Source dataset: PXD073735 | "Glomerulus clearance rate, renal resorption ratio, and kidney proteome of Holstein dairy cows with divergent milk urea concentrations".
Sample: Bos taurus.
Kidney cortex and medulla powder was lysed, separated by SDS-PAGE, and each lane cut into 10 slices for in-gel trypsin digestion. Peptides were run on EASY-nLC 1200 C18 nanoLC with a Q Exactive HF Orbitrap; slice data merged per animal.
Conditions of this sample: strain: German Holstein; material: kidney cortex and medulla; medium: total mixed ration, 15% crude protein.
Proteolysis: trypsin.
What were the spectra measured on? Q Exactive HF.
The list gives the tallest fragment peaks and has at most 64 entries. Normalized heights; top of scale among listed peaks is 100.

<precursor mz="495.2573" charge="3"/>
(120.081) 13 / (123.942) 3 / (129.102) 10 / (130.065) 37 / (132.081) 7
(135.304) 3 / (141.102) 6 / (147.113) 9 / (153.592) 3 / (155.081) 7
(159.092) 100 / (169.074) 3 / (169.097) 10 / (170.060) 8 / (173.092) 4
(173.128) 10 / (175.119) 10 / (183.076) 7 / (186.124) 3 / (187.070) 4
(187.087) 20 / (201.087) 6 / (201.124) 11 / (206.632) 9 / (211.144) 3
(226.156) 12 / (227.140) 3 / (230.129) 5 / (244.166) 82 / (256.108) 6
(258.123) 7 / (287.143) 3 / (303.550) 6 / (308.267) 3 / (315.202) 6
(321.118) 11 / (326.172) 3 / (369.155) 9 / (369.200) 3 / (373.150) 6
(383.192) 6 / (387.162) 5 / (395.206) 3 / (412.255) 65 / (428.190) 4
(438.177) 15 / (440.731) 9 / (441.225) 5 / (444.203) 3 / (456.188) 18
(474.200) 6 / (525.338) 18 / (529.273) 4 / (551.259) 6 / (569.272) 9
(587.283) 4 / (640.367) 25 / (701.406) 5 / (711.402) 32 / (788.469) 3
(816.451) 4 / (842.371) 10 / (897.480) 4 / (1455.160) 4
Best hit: EAWSIWADIPAPK (prob. 99%)
Molecular formula: C71H102N16O19; Calculated mass: 1482.7507 Da; Precursor error: -0.4 ppm; Share of listed intensity explained: 70%; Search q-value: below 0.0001; Protein: Alpha-aminoadipic semialdehyde dehydrogenase (ALDH7A1, A0A3S5ZP98); Residues: 97-109; Observed mass: 1482.750 Da; Order not shown by the fragments: E1-A2
Fragment assignments:
(120.081) 13 ? / (123.942) 3 ? / (129.102) 10 y1-H2O / (130.065) 37 ? / (132.081) 7 ?
(135.304) 3 ? / (141.102) 6 internal-PA-CO / (147.113) 9 y1 / (153.592) 3 ? / (155.081) 7 ?
(159.092) 100 immonium W / (169.074) 3 ? / (169.097) 10 internal-PA / (170.060) 8 ? / (173.092) 4 a2
(173.128) 10 internal-SI-CO / (175.119) 10 ? / (183.076) 7 b2-H2O / (186.124) 3 ? / (187.070) 4 internal-AD
(187.087) 20 ? / (201.087) 6 b2 / (201.124) 11 internal-SI / (206.632) 9 y4++ / (211.144) 3 internal-IP
(226.156) 12 y2-H2O / (227.140) 3 y2-NH3 / (230.129) 5 internal-AW-CO / (244.166) 82 y2 / (256.108) 6 ?
(258.123) 7 internal-AW / (287.143) 3 ? / (303.550) 6 ? / (308.267) 3 ? / (315.202) 6 y3
(321.118) 11 ? / (326.172) 3 internal-DIP / (369.155) 9 b3-H2O / (369.200) 3 ? / (373.150) 6 internal-WAD
(383.192) 6 ? / (387.162) 5 b3 / (395.206) 3 ? / (412.255) 65 y4 / (428.190) 4 ?
(438.177) 15 ? / (440.731) 9 y8-NH3++ / (441.225) 5 ? / (444.203) 3 ? / (456.188) 18 b4-H2O
(474.200) 6 b4 / (525.338) 18 y5 / (529.273) 4 ? / (551.259) 6 ? / (569.272) 9 b5-H2O
(587.283) 4 b5 / (640.367) 25 y6 / (701.406) 5 ? / (711.402) 32 y7 / (788.469) 3 ?
(816.451) 4 ? / (842.371) 10 ? / (897.480) 4 y8 / (1455.160) 4 ?